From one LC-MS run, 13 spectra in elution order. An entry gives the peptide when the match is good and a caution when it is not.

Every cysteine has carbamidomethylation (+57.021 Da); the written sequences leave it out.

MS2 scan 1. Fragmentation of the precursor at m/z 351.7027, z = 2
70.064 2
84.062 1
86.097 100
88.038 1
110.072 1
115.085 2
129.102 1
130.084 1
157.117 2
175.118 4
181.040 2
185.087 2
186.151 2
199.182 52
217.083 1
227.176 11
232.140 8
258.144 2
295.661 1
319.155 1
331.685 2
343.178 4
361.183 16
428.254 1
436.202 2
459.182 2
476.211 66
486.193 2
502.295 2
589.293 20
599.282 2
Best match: none found

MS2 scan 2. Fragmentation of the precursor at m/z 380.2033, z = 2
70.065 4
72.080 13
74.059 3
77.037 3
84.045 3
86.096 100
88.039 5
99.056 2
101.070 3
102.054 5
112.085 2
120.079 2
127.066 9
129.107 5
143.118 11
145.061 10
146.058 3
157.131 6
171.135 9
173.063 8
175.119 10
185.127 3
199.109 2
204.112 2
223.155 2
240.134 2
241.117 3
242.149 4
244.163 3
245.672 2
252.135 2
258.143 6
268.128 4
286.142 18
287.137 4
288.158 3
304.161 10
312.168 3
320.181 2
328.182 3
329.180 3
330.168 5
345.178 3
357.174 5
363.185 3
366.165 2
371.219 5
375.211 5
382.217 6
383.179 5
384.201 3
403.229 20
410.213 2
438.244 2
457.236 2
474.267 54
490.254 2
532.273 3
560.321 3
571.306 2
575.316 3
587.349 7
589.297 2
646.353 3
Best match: DGLAVER
Confidence in the match: fair
Other candidates: none close
Annotated peaks:
- 86.096: L/I immonium
- 474.267: y4
- 403.229: y3
- 286.142: b3
- 72.080: V immonium
- 145.061: a2
- 304.161: y2
- 175.119: y1
- 587.349: y5
- 258.143: a3
- 157.131: LA-CO internal
- 102.054: E immonium
- 88.039: a1
- 357.174: b4
- 287.137: y2-NH3
- 242.149: GLA internal
- 268.128: b3-H2O
- 185.127: LA internal
- 84.045: E-H2O immonium
- 329.180: a4
- 457.236: y4-NH3

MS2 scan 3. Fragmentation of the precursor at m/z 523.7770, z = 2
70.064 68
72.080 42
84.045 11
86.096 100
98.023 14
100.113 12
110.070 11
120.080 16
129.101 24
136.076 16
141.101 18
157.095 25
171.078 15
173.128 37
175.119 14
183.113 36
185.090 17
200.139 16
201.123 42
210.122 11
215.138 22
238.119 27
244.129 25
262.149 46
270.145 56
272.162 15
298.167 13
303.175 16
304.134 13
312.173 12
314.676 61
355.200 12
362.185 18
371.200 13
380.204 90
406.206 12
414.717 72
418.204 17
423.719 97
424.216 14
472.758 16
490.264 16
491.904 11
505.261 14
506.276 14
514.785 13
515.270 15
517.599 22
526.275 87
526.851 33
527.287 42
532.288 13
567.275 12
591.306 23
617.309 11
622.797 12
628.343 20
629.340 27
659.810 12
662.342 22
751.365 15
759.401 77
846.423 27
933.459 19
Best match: LSSEVQDIR
Confidence in the match: speculative
Other candidates: none close
Annotated peaks:
- 86.096: L/I immonium
- 423.719: y7^2+
- 380.204: y6^2+
- 759.401: y6
- 414.717: y7-H2O^2+
- 270.145: b3-H2O
- 72.080: V immonium
- 201.123: b2
- 173.128: a2
- 183.113: b2-H2O
- 846.423: y7
- 933.459: y8
- 515.270: parent-NH3^2+
- 175.119: y1
- 371.200: y6-H2O^2+
- 84.045: E-H2O immonium

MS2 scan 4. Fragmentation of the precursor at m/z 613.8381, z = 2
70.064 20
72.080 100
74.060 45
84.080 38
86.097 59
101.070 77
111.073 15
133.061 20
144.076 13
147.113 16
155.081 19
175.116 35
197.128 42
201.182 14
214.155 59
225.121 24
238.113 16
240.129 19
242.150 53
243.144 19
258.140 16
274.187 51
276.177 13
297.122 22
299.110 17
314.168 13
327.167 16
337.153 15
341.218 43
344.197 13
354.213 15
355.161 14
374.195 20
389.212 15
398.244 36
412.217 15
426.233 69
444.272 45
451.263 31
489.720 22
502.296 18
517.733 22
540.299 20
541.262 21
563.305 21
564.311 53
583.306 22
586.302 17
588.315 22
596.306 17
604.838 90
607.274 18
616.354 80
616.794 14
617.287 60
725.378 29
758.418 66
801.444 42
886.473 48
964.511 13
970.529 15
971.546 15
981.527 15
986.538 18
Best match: QLVQGQEAVVR
Confidence in the match: tentative
Other candidates: none close
Annotated peaks:
- 72.080: V immonium
- 604.838: parent-H2O^2+
- 101.070: a1
- 758.418: y7
- 86.097: L/I immonium
- 214.155: a2
- 242.150: b2
- 274.187: y2
- 886.473: y8
- 341.218: b3
- 175.116: y1
- 451.263: b4-H2O
- 225.121: b2-NH3

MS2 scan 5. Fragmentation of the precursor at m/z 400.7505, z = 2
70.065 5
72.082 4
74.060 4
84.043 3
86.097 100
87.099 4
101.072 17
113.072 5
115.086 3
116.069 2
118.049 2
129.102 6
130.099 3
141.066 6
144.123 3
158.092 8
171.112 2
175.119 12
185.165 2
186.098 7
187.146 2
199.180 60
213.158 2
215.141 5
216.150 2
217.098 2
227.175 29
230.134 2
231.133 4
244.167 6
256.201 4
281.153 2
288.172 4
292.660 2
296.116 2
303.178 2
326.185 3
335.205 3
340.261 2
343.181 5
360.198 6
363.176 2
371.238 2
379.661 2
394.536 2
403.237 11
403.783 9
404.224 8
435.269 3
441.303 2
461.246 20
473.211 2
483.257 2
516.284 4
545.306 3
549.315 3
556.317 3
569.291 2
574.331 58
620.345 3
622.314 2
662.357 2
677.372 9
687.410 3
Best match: LIITGGAR
Confidence in the match: good
Other candidates: none close
Molecular formula: C35H65N11O10 | Error: -6.4 ppm | Share of listed intensity explained: 65%
Annotated peaks:
- 86.097: L/I immonium
- 199.180: a2
- 574.331: y6
- 227.175: b2
- 461.246: y5
- 175.119: y1
- 158.092: y1-NH3
- 360.198: y4
- 215.141: IT internal
- 74.060: T immonium
- 87.099: L/I immonium 13C
- 687.410: y7
- 335.205: y7-H2O^2+
- 556.317: y6-H2O
- 303.178: y3
- 340.261: b3
- 187.146: IT-CO internal
- 441.303: b4

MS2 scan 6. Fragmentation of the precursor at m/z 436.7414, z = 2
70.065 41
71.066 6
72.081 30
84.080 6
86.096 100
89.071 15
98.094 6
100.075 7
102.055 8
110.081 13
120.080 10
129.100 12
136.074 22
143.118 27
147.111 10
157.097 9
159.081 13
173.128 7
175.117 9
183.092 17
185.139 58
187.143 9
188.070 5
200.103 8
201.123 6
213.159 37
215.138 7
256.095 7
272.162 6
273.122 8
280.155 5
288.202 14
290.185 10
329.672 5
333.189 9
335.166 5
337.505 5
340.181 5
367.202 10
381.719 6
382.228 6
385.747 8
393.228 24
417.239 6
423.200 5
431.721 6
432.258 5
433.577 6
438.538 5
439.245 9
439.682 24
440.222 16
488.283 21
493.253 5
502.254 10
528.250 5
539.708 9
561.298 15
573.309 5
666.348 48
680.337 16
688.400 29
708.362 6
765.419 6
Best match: SPSLAELR
Confidence in the match: good
Other candidates: none close
Molecular formula: C37H65N11O13 | Error: -9.3 ppm | Share of listed intensity explained: 31% | Protein: Uncharacterized protein (HU747_13125, A0ABR6V8A2) | Residues: 52-59 | Organism: Pseudomonas taiwanensis
Annotated peaks:
- 86.096: L/I immonium
- 70.065: P immonium
- 688.400: y6
- 393.228: y7^2+
- 488.283: y4
- 288.202: y2
- 367.202: b4-H2O
- 175.117: y1
- 157.097: a2
- 102.055: E immonium
- 272.162: SLA internal
- 417.239: y3

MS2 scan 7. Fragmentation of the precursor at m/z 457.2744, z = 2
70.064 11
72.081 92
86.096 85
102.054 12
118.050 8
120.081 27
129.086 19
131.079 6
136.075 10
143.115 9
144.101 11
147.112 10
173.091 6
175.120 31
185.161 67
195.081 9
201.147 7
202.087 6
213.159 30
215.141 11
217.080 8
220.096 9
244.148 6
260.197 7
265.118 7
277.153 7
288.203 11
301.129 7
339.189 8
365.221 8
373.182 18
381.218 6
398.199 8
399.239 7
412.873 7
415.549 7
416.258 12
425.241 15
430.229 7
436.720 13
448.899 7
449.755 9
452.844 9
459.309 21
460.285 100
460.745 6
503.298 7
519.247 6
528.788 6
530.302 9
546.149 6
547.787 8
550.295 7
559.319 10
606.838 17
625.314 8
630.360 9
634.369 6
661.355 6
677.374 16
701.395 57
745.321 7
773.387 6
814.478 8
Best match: VLAENLVR
Confidence in the match: tentative
Other candidates: VLAENVLR - speculative
More than one peptide fits the precursor and some of the fragments.
Annotated peaks, assuming the first:
- 72.081: V immonium
- 86.096: L/I immonium
- 701.395: y6
- 175.120: y1
- 213.159: b2
- 102.054: E immonium
- 630.360: y5
- 814.478: y7

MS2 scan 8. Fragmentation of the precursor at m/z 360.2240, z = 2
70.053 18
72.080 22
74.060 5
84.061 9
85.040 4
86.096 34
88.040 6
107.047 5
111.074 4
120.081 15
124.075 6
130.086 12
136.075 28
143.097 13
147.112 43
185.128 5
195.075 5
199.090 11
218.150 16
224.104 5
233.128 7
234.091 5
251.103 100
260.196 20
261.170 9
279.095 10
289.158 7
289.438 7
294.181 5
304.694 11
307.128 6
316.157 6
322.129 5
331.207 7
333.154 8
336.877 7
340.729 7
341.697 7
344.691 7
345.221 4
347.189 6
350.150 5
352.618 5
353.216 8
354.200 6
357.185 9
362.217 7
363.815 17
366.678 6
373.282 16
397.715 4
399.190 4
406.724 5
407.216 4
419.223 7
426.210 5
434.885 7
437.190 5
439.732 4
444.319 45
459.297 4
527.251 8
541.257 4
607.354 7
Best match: none found

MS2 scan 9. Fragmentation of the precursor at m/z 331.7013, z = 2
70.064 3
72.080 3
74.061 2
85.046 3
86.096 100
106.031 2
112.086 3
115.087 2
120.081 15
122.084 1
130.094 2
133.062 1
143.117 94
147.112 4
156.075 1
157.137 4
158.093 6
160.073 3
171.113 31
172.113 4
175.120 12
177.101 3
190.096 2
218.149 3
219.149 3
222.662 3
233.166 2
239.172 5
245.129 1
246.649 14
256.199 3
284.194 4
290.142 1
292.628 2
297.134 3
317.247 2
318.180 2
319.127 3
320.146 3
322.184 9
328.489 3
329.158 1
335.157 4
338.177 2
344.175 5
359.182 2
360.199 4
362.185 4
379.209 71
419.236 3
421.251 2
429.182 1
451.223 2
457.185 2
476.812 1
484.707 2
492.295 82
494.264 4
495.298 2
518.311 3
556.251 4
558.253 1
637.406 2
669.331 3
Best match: unassigned

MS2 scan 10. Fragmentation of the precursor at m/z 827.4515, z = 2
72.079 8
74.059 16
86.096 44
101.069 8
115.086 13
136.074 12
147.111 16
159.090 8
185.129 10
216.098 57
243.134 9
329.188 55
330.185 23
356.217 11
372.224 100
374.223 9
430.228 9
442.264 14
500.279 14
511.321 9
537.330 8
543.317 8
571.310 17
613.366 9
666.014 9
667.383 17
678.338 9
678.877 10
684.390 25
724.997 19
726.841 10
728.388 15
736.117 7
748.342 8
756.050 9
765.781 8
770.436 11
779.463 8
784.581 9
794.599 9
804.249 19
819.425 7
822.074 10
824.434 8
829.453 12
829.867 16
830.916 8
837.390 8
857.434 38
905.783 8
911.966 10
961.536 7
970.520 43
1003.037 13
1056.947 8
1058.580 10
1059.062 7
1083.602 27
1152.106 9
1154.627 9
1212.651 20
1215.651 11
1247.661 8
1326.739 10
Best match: unknown

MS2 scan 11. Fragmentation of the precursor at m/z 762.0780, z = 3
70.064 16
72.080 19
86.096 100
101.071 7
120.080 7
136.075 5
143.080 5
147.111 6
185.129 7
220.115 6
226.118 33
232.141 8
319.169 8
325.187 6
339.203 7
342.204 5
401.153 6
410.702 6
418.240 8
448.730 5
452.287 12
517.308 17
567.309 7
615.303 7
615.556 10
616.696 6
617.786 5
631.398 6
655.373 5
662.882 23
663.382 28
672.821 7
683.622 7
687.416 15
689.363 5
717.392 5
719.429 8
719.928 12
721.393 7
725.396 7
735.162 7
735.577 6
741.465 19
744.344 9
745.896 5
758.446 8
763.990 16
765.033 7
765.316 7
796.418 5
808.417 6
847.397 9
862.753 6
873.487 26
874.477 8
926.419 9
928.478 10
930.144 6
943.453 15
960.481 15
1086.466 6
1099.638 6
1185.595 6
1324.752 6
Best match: YEVNNNLLPQLIDAGLVVSGR
Confidence in the match: firm
Other candidates: none close
Molecular formula: C101H166N28O32 | Error: -4.4 ppm | Share of listed intensity explained: 62% | Protein: CTP synthase (pyrG, A0ABR6VB49) | Residues: 470-490 | Organism: Pseudomonas taiwanensis
Annotated peaks:
- 86.096: L/I immonium
- 226.118: PQ internal
- 663.382: y13^2+ 13C
- 873.487: y9
- 662.882: y13^2+
- 72.080: V immonium
- 517.308: y5
- 70.064: P immonium
- 687.416: y7
- 943.453: b8-NH3
- 960.481: b8
- 452.287: LLPQ internal
- 719.928: y14^2+ 13C
- 847.397: b7
- 319.169: y3
- 758.446: y8
- 418.240: y4
- 719.429: y14^2+
- 232.141: y2
- 339.203: LPQ internal
- 101.071: Q immonium
- 567.309: PQLID internal
- 1324.752: y13
- 1099.638: y11
- 1185.595: b10
- 136.075: Y immonium
- 342.204: LID internal

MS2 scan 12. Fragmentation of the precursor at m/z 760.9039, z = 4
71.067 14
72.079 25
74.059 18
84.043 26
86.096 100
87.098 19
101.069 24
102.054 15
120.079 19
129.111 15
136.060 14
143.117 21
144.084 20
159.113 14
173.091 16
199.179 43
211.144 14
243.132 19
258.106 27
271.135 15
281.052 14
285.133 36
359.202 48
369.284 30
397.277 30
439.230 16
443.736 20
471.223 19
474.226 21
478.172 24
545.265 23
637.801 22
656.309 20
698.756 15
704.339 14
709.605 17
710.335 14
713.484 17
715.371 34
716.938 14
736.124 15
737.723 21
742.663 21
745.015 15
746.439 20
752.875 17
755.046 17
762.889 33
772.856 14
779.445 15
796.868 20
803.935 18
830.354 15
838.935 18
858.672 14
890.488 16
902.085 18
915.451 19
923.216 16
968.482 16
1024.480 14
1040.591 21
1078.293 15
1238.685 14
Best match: LIAVPGCYPTATQLGFLPLLEAGLADPSR
Confidence in the match: good
Other candidates: none close
Molecular formula: C139H222N34O40S | Error: -7.8 ppm | Share of listed intensity explained: 43% | Protein: N-acetyl-gamma-glutamyl-phosphate reductase (argC, A0ABR6VAJ3) | Residues: 144-172 | Organism: Pseudomonas taiwanensis
Annotated peaks:
- 86.096: L/I immonium
- 359.202: y3
- 199.179: a2
- 715.371: y7
- 397.277: b4
- 369.284: a4
- 258.106: EAG internal
- 84.043: E-H2O immonium
- 72.079: V immonium
- 101.069: Q immonium
- 478.172: PGCY internal
- 545.265: y5
- 474.226: y4
- 915.451: y9
- 120.079: F immonium
- 87.098: L/I immonium 13C
- 74.059: T immonium
- 890.488: y17-NH3^2+
- 102.054: E immonium
- 1238.685: y12

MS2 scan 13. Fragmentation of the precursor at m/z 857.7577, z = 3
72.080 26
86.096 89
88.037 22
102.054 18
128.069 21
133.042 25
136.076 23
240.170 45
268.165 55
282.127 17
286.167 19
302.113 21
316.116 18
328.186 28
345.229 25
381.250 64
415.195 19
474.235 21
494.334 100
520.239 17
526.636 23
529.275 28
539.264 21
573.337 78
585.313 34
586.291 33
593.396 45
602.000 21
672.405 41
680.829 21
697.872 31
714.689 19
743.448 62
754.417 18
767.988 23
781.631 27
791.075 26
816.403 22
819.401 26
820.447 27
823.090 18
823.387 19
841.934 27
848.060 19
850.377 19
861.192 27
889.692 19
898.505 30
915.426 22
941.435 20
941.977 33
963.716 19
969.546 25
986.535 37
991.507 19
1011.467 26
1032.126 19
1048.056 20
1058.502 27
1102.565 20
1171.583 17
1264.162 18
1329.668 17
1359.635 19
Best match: unknown

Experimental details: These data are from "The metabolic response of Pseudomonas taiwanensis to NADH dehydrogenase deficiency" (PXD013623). Sample source (organism): Pseudomonas taiwanensis. Cells sampled at OD600 0.5, 2.5 and after glucose depletion; proteins extracted from biomass and prepared for shotgun proteomics by a published protocol; LC-MS on an Agilent 6550 iFunnel Q-TOF. Experimental condition: strain: VLB120; material: cells. Proteolysis was carried out with trypsin. The spectra were recorded on 6550 iFunnel Q-TOF LC/MS.